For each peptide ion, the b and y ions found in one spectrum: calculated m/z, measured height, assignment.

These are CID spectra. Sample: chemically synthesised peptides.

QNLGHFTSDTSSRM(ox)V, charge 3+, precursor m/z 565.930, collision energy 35
211.1150; 2 <y3²⁺>,
243.1088; 57 <b2>,
265.1216; 49 <y2>,
298.1471; 54 <y5²⁺>,
348.6709; 197 <y6²⁺>,
356.1928; 31 <b3>,
399.6983; 88 <b7²⁺>,
406.1844; 26 <y7²⁺>,
413.2143; 14 <b4>,
421.2228; 146 <y3>,
443.2143; 45 <b8²⁺>,
449.7004; 65 <y8²⁺>,
500.2242; 32 <y9²⁺>,
500.7278; 221 <b9²⁺>,
508.2548; 646 <y4>,
550.2732; 79 <b5>,
551.2516; 266 <b10²⁺>,
573.7584; 19 <y10²⁺>,
595.2868; 1000 <y5>,
638.2836; 12 <b12²⁺>,
642.2879; 28 <y11²⁺>,
670.7986; 228 <y12²⁺>,
696.3345; 512 <y6>,
697.3416; 111 <b6>,
716.3342; 61 <b13²⁺>,
727.3406; 371 <y13²⁺>,
784.3621; 64 <y14²⁺>,
789.8519; 52 <b14²⁺>,
798.3893; 46 <b7>,
811.3615; 222 <y7>,
885.4213; 14 <b8>,
898.3935; 270 <y8>,
999.4412; 121 <y9>,
1000.4483; 46 <b9>,
1101.4960; 6 <b10>,
1146.5095; 39 <y10>,
1188.5280; 4 <b11>,
1283.5685; 2 <y11>

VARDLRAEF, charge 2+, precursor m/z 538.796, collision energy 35
166.0863; 85 <y1>,
171.1128; 16 <b2>,
261.6372; 2 <y4²⁺>,
278.1661; 5 <b5²⁺>,
295.1288; 8 <y2>,
318.1792; 7 <y5²⁺>,
327.2139; 61 <b3>,
356.2166; 209 <b6²⁺>,
366.1660; 7 <y3>,
391.7352; 70 <b7²⁺>,
442.2408; 1000 <b4>,
453.7432; 36 <y7²⁺>,
456.2565; 429 <b8²⁺>,
489.2618; 57 <y8²⁺>,
522.2671; 33 <y4>,
555.3250; 23 <b5>,
635.3511; 778 <y5>,
711.4260; 4 <b6>,
750.3781; 111 <y6>,
782.4631; 4 <b7>,
906.4792; 1 <y7>,
911.5057; 158 <b8>

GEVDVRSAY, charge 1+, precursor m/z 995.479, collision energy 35
286.1397; 1 <b3>,
340.1503; 3 <y3>,
401.1667; 10 <b4>,
496.2514; 27 <y4>,
500.2351; 10 <b5>,
595.3198; 1000 <y5>,
656.3362; 63 <b6>,
710.3468; 17 <y6>,
743.3682; 20 <b7>,
809.4152; 142 <y7>,
814.4053; 39 <b8>,
938.4578; 1 <y8>

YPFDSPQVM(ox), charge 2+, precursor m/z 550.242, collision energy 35
166.0532; 269 <y1>,
261.1234; 42 <b2>,
265.1216; 421 <y2>,
393.1802; 19 <y3>,
408.1918; 31 <b3>,
490.2330; 343 <y4>,
523.2188; 204 <b4>,
577.2650; 35 <y5>,
610.2507; 317 <b5>,
692.2920; 21 <y6>,
707.3035; 19 <b6>,
835.3621; 667 <b7>,
839.3604; 9 <y7>,
934.4305; 1000 <b8>,
936.4131; 15 <y8>

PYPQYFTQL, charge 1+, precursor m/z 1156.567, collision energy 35
358.1761; 1 <b3>,
361.2082; 10 <y3>,
486.2347; 56 <b4>,
508.2766; 44 <y4>,
649.2980; 113 <b5>,
671.3399; 47 <y5>,
796.3665; 231 <b6>,
799.3985; 9 <y6>,
896.4512; 1000 <y7>,
897.4141; 115 <b7>,
1025.4727; 234 <b8>,
1059.5145; 46 <y8>

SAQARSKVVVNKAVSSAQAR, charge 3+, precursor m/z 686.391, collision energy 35
223.1295; 1 <y4²⁺>,
246.1561; 8 <y2>,
287.1350; 7 <b3>,
301.1562; 2 <b6²⁺>,
310.1616; 2 <y6²⁺>,
358.1721; 8 <b4>,
374.2146; 19 <y3>,
395.2143; 4 <y8²⁺>,
414.7379; 41 <b8²⁺>,
445.2518; 70 <y4>,
459.2618; 68 <y9²⁺>,
464.2722; 46 <b9²⁺>,
513.8063; 132 <b10²⁺>,
514.2732; 132 <b5>,
516.2833; 71 <y10²⁺>,
532.2838; 151 <y5>,
565.8174; 61 <y11²⁺>,
570.8278; 98 <b11²⁺>,
601.3052; 62 <b6>,
615.3517; 52 <y12²⁺>,
619.3158; 592 <y6>,
634.8753; 781 <b12²⁺>,
664.8859; 86 <y13²⁺>,
670.3939; 214 <b13²⁺>,
718.3842; 786 <y7>,
719.9281; 516 <b14²⁺>,
729.4002; 84 <b7>,
763.4441; 136 <b15²⁺>,
772.4493; 68 <y15²⁺>,
789.4213; 1000 <y8>,
806.9601; 99 <b16²⁺>,
828.4686; 104 <b8>,
842.4786; 49 <b17²⁺>,
850.4999; 8 <y16²⁺>,
906.5079; 78 <b18²⁺>,
917.5163; 169 <y9>,
927.5370; 224 <b9>,
942.0265; 122 <b19²⁺>,
950.0478; 8 <y18²⁺>,
985.5663; 13 <y19²⁺>,
1026.6055; 212 <b10>,
1031.5592; 155 <y10>,
1130.6277; 27 <y11>,
1140.6484; 68 <b11>,
1229.6960; 4 <y12>,
1268.7433; 1 <b12>,
1328.7645; 1 <y13>,
1339.7805; 1 <b13>

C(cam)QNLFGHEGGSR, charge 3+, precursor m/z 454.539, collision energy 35
160.0899; 7 <y3²⁺>,
175.1190; 27 <y1>,
253.1219; 3 <y5²⁺>,
262.1510; 23 <y2>,
289.0965; 143 <b2>,
319.1725; 21 <y3>,
321.6513; 141 <y6²⁺>,
350.1621; 401 <y7²⁺>,
376.1939; 279 <y4>,
403.1394; 70 <b3>,
423.6963; 738 <y8²⁺>,
429.1898; 161 <b7²⁺>,
480.2383; 280 <y9²⁺>,
493.7111; 163 <b8²⁺>,
505.2365; 258 <y5>,
516.2235; 83 <b4>,
522.2218; 11 <b9²⁺>,
537.2598; 1000 <y10²⁺>,
601.2891; 69 <y11²⁺>,
642.2954; 34 <y6>,
663.2919; 26 <b5>,
699.3169; 74 <y7>,
720.3134; 11 <b6>,
846.3853; 42 <y8>,
857.3723; 1 <b7>,
1043.4364; 1 <b9>

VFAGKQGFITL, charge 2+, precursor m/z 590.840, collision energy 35
233.1496; 467 <y2>,
247.1441; 346 <b2>,
316.1818; 1 <b6²⁺>,
318.1812; 131 <b3>,
346.2336; 125 <y3>,
375.2027; 35 <b4>,
418.2267; 25 <b8²⁺>,
432.2529; 3 <y8²⁺>,
467.7715; 319 <y9²⁺>,
474.7687; 157 <b9²⁺>,
493.3021; 56 <y4>,
503.2976; 154 <b5>,
525.2925; 769 <b10²⁺>,
541.3057; 209 <y10²⁺>,
550.3235; 33 <y5>,
631.3562; 76 <b6>,
678.3821; 80 <y6>,
688.3777; 96 <b7>,
806.4771; 56 <y7>,
835.4461; 352 <b8>,
863.4985; 281 <y8>,
934.5356; 1000 <y9>,
948.5302; 827 <b9>,
1049.5779; 34 <b10>,
1081.6040; 9 <y10>

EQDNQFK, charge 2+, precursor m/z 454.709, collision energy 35
147.1128; 61 <y1>,
258.1085; 151 <b2>,
294.1812; 60 <y2>,
326.1585; 1000 <y5²⁺>,
373.1354; 35 <b3>,
390.1878; 105 <y6²⁺>,
422.2398; 274 <y3>,
487.1783; 42 <b4>,
536.2827; 40 <y4>,
615.2369; 24 <b5>,
651.3097; 124 <y5>,
762.3053; 108 <b6>,
779.3682; 40 <y6>

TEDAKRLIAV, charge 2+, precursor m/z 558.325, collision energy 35
189.1234; 95 <y2>,
231.0975; 353 <b2>,
273.1319; 1 <b5²⁺>,
286.2000; 4 <y5²⁺>,
302.2074; 22 <y3>,
346.1245; 337 <b3>,
350.2474; 19 <y6²⁺>,
351.1825; 13 <b6²⁺>,
385.7660; 298 <y7²⁺>,
407.7245; 89 <b7²⁺>,
415.2915; 25 <y4>,
417.1616; 105 <b4>,
443.2794; 1000 <y8²⁺>,
464.2665; 745 <b8²⁺>,
499.7851; 458 <b9²⁺>,
507.8008; 137 <y9²⁺>,
545.2566; 12 <b5>,
571.3926; 283 <y5>,
699.4875; 265 <y6>,
701.3577; 99 <b6>,
770.5247; 329 <y7>,
814.4418; 143 <b7>,
885.5516; 459 <y8>,
927.5258; 232 <b8>,
998.5629; 33 <b9>,
1014.5942; 8 <y9>

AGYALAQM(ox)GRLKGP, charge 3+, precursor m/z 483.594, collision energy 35
173.0921; 44 <y2>,
285.6897; 4 <y5²⁺>,
292.1292; 218 <b3>,
301.1870; 5 <y3>,
314.2005; 53 <y6²⁺>,
363.1663; 261 <b4>,
387.7182; 80 <y7²⁺>,
414.2711; 6 <y4>,
451.7475; 359 <y8²⁺>,
476.2504; 260 <b5>,
487.2660; 18 <y9²⁺>,
518.2557; 13 <b10²⁺>,
543.8080; 1000 <y10²⁺>,
547.2875; 106 <b6>,
570.3722; 3 <y5>,
579.3266; 822 <y11²⁺>,
627.3937; 17 <y6>,
638.8452; 21 <b12²⁺>,
660.8583; 230 <y12²⁺>,
667.3559; 35 <b13²⁺>,
675.3461; 37 <b7>,
689.3690; 255 <y13²⁺>,
774.4291; 31 <y7>,
822.3815; 17 <b8>,
879.4029; 1 <b9>,
1148.5881; 1 <b11>

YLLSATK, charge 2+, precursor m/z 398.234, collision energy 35
147.1128; 7 <y1>,
248.1605; 13 <y2>,
260.1605; 4 <y5²⁺>,
277.1547; 428 <b2>,
316.7025; 2 <y6²⁺>,
319.1976; 13 <y3>,
390.2387; 86 <b3>,
406.2296; 88 <y4>,
477.2708; 7 <b4>,
519.3137; 1000 <y5>,
548.3079; 2 <b5>,
632.3978; 64 <y6>,
649.3555; 7 <b6>